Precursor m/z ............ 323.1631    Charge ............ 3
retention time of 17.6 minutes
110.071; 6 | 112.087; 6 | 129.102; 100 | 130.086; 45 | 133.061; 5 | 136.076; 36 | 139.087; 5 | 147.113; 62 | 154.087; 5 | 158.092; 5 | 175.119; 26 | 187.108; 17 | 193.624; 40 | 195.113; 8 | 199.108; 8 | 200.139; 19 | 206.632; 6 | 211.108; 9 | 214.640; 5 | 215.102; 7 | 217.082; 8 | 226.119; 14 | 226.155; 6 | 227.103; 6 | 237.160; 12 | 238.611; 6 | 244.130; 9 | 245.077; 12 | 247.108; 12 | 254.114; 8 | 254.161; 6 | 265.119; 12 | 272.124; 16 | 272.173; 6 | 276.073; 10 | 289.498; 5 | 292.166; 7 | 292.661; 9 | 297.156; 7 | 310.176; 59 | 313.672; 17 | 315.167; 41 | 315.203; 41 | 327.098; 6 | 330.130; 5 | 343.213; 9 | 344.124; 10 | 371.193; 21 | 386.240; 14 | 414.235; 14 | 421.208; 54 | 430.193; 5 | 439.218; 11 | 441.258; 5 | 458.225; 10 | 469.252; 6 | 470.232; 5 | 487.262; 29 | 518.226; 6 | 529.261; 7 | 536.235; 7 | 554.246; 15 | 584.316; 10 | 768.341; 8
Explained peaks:
147.11	y(1)+ +K
310.18	y(2)+ +Y
439.22	y(3)+ +E
554.25	y(4)+ +D
768.34	y(6)+ +DV
200.14	b(2)+ +AK
315.17	b(3)+ +D
414.24	b(4)+ +V
529.26	b(5)+ +D
129.10	y(1)-H2O+
130.09	y(1)-NH3+
292.17	y(2)-H2O+
421.21	y(3)-H2O+
211.11	y(3)-H2O++
536.24	y(4)-H2O+
297.16	b(3)-H2O+
199.11	b(4)-NH3++
386.24	a(4)+
330.13	internal DVD
458.23	internal KDVD
136.08	Y immonium
Best candidate: AKDVDEYK [99%]
Modifications: none | Explained intensity: 53% | Cleavages seen: 6 of 7 | Organism: Homo sapiens | Order not shown by the fragments: A1-K2

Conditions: Species of origin: Homo sapiens. Sample conditions: clinical group: histologically normal; time: adult; material: frontal cortex; extract: basic reversed-phase peptide fractionation; method: basic reversed-phase fractionation, LTQ Orbitrap Elite; fraction: 08. Proteins were proteolysed with trypsin. Fragmentation technique: HCD.